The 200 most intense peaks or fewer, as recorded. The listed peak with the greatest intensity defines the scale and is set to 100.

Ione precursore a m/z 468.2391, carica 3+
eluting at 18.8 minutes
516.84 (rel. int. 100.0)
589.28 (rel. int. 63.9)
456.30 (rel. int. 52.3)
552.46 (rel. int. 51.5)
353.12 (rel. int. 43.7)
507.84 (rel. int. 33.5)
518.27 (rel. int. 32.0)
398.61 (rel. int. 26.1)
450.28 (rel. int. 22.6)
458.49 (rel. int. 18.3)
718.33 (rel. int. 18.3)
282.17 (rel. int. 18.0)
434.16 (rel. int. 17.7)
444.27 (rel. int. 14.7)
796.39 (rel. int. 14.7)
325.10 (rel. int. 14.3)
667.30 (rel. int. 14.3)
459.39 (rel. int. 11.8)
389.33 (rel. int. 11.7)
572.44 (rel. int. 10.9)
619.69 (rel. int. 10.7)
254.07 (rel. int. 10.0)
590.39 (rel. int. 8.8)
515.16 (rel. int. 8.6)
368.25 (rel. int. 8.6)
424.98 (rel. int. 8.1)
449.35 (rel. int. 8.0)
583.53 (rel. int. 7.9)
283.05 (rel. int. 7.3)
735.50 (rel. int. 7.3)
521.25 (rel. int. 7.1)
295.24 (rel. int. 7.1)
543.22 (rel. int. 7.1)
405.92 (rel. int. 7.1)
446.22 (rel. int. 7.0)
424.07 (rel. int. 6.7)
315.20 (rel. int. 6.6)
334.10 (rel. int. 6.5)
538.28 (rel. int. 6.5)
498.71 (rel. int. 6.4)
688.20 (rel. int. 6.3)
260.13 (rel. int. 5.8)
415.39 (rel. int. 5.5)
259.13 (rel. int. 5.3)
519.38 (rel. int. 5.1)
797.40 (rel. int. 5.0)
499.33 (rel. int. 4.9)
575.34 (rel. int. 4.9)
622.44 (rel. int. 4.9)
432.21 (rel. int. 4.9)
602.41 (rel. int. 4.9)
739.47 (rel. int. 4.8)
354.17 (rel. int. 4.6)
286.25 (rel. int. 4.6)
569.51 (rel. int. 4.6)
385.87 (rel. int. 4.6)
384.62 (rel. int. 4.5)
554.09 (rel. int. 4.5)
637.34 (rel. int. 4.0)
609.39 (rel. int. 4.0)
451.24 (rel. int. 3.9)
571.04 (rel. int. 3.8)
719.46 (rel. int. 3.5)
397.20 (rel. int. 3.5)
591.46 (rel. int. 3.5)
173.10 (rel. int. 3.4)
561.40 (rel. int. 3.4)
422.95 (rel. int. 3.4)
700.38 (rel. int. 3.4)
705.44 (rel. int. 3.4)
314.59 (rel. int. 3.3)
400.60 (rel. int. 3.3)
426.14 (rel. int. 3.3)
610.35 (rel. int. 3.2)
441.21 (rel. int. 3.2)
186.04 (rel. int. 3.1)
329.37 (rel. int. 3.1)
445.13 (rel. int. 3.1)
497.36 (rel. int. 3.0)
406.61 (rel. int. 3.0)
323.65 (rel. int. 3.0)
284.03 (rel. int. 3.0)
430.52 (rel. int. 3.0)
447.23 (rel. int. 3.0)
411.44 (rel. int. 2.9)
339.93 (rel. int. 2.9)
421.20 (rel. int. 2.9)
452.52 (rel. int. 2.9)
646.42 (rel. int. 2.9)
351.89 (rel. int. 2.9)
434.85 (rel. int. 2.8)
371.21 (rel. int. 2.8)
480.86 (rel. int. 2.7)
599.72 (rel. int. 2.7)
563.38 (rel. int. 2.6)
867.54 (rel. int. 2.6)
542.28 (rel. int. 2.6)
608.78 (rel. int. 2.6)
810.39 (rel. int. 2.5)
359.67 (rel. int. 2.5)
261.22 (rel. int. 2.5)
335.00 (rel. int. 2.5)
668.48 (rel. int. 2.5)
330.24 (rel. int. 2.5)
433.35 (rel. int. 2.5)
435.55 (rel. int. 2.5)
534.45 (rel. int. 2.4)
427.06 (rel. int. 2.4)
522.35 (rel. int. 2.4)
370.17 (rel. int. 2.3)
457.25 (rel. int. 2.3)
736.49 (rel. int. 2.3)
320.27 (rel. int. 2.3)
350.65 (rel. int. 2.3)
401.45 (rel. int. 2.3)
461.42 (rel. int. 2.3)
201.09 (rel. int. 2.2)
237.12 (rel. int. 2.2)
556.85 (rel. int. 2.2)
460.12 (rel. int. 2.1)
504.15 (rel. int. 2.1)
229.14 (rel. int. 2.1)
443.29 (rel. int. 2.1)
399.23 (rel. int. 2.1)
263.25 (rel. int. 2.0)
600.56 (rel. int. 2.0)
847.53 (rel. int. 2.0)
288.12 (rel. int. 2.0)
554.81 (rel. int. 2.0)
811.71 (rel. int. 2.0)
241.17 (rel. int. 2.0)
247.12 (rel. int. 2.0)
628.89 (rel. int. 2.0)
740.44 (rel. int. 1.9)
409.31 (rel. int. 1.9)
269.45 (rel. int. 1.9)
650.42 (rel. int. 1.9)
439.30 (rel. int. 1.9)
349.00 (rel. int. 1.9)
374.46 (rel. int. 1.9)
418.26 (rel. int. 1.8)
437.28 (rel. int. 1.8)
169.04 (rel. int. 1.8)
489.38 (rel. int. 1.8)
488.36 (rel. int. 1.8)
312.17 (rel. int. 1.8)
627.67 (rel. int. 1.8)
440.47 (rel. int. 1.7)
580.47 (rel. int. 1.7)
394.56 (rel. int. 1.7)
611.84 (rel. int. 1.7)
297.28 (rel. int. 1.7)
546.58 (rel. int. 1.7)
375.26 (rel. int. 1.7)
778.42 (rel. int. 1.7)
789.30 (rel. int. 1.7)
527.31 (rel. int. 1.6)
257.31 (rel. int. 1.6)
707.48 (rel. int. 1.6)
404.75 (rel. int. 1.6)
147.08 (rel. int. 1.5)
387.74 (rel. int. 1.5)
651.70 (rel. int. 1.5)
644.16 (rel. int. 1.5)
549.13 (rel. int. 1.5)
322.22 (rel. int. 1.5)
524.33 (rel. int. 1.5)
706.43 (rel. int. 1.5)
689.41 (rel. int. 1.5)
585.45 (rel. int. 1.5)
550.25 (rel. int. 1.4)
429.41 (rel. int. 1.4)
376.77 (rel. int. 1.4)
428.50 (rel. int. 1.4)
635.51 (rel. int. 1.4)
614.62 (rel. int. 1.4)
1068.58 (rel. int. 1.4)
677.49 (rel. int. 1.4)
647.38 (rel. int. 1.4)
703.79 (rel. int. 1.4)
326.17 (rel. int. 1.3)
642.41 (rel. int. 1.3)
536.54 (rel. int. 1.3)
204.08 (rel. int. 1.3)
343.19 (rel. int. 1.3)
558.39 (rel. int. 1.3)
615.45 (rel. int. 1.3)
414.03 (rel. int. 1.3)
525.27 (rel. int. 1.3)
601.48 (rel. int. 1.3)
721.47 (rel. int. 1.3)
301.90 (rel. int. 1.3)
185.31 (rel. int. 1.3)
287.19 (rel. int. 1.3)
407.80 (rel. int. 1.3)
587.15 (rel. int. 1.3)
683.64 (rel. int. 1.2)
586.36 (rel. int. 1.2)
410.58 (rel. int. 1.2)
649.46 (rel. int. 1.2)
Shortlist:
  EGIAKE[Carbamidomethyl]EAEELK - about even
  EGIAK[Carbamidomethyl]EEAEELK - less likely
Same sequence; the site is what is uncertain.
Peak labels for the leading candidate: 260.13 = y2; 282.17 = b3-H2O; 353.12 = b4-H2O; 354.17 = b4-H2O 13C; 389.33 = y3; 398.61 = b7-H2O++; 434.16 = b8-H2O++; 507.84 = b9++; 516.84 = y8++; 518.27 = y4; 519.38 = y4 13C; 552.46 = y9++; 572.44 = b10++; 589.28 = y5; 590.39 = y5 13C; 619.69 = b11-H2O++; 667.30 = b6-H2O; 668.48 = b6-H2O 13C; 718.33 = y6; 719.46 = y6 13C; 796.39 = b7-H2O; 797.40 = b7-H2O 13C

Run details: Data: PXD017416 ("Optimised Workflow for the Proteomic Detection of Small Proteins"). The biological source of the sample is Bacillus subtilis subsp. subtilis str. 168. Recorded for this sample: strain: 168 trp+; material: cells (intracellular proteins); extract: Lys-C digest; method: LTQ Orbitrap Elite, CID. Fragmentation by CID. Expect fragment mass errors of up to 0.5 m/z.